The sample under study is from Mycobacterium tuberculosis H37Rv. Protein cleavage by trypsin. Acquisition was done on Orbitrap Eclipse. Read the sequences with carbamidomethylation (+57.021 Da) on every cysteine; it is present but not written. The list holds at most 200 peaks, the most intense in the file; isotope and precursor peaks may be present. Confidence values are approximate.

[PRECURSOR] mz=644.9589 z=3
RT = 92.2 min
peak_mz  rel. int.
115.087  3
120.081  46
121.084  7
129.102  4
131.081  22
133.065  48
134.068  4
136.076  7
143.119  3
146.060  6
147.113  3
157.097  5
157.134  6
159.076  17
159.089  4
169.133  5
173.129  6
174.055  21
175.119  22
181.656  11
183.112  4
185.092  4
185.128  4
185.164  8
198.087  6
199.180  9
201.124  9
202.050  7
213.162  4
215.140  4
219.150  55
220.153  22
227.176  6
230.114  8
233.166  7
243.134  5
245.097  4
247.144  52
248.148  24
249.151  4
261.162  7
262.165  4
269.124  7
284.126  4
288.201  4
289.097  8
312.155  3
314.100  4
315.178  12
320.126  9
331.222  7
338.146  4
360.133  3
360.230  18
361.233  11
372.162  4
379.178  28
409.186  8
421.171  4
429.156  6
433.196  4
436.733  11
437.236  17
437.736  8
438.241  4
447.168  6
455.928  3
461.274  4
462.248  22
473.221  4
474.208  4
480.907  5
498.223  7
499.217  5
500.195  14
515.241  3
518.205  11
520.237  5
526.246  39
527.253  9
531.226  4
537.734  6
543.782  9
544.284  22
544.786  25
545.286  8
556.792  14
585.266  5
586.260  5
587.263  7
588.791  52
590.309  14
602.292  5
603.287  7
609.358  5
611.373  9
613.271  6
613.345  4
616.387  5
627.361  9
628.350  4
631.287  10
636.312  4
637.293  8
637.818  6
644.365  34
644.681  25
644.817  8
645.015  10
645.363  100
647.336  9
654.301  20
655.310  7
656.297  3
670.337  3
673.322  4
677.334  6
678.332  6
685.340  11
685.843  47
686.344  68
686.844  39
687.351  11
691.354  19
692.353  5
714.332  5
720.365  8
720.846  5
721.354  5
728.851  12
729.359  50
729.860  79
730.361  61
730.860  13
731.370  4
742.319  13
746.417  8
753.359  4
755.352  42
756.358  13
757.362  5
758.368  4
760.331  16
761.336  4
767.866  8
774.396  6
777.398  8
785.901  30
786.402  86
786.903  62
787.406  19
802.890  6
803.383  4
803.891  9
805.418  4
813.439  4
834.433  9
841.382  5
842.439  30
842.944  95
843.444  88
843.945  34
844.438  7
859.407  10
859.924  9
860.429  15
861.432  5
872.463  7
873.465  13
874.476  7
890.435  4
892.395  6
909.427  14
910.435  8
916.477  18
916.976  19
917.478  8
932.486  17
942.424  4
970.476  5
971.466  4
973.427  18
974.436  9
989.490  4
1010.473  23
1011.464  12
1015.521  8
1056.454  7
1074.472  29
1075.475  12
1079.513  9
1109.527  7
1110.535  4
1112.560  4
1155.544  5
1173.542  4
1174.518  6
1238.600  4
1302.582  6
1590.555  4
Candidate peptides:
1. SAAGCALEVTW[Dioxidation]TQFGM[Oxidation]R [0.90]
Precursor mass error: +2.2 ppm; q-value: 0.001; Protein match: Acyl-AMP synthetase (fadD31, I6Y7V6); Location: 61-77
Fragment annotation: 175.12 (y_1), 379.18 (y_3), 526.25 (y_4), 654.30 (y_5), 755.35 (y_6), 973.43 (y_7), 1074.47 (y_8), 537.73 (y_8^2), 1173.54 (y_9), 587.26 (y_9^2), 1302.58 (y_10), 159.08 (b_2), 230.11 (b_3), 447.17 (b_5), 518.21 (b_6), 631.29 (b_7), 760.33 (b_8), 859.41 (b_9), 315.18 (y_3-CH4SO), 462.25 (y_4-CH4SO), 590.31 (y_5-CH4SO), 691.35 (y_6-CH4SO), 909.43 (y_7-CH4SO), 1010.47 (y_8-CH4SO), 1056.45 (y_8-H2O), 1155.54 (y_9-H2O), 269.12 (b_4-H2O), 429.16 (b_5-H2O), 500.20 (b_6-H2O), 613.27 (b_7-H2O), 742.32 (b_8-H2O), 841.38 (b_9-H2O), 942.42 (b_10-H2O), 131.08 (a_2), 289.10 (internal AGC), 360.13 (internal AAGC), 421.17 (internal TW[Dioxidation]T), 120.08 (immonium F), 159.09 (immonium W), 121.08 (immonium F M+1), 527.25 (y_4 M+1), 655.31 (y_5 M+1), 692.35 (y_6-CH4SO M+1), 756.36 (y_6 M+1), 757.36 (y_6 M+2), 758.37 (y_6 M+3), 761.34 (b_8 M+1), 910.44 (y_7-CH4SO M+1), 974.44 (y_7 M+1), 1075.48 (y_8 M+1)